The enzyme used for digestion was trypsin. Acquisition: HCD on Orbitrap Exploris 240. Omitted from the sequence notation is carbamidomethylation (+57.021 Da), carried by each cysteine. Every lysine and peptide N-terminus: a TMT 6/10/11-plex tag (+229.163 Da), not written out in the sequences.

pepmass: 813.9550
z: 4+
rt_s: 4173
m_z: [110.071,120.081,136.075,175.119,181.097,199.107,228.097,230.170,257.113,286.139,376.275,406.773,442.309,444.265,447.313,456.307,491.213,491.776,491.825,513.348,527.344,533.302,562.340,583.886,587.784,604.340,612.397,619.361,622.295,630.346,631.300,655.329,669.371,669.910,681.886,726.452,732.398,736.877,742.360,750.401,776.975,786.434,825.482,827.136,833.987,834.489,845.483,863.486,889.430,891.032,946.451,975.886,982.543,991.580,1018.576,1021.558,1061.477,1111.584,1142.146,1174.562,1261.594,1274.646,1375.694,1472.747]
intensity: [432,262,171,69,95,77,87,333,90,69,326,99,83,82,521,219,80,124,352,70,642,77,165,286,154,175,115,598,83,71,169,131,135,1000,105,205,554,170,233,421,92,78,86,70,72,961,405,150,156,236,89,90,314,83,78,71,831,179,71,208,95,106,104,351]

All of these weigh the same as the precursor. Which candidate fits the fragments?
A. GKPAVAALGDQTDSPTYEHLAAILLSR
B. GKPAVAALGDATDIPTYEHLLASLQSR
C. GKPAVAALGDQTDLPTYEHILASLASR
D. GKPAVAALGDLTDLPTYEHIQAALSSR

D

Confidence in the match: 99%
Fragment matches:
* 110.07 = Imm-H
* 136.08 = Imm-Y
* 175.12 = y1
* 181.10 = internal PT-H2O
* 199.11 = internal PT
* 230.17 = tag ion
* 286.14 = internal LGD
* 406.77 = b4^2
* 456.31 = b5^2
* 491.21 = internal PTYE
* 491.78 = y9^2
* 491.83 = b6^2
* 527.34 = b7^2
* 533.30 = y5
* 583.89 = b8^2
* 604.34 = y6
* 612.40 = b9^2
* 669.91 = b10^2
* 726.45 = b11^2
* 732.40 = y7
* 736.88 = y13^2
* 776.98 = b12^2
* 825.48 = b13-H2O^2
* 834.49 = b13^2
* 845.48 = y8
* 891.03 = b14^2
* 982.54 = y9
* 1111.58 = y10
* 1274.65 = y11
* 1375.69 = y12
* 1472.75 = y13
Likely co-fragmented peptide: YFDSFGDLSSASAIMGNAK [z=3] - y1 376.28, y2 447.31, b3 655.33, b4 742.36, b5 889.43, b6 946.45, b7 1061.48, b8 1174.56, b9 1261.59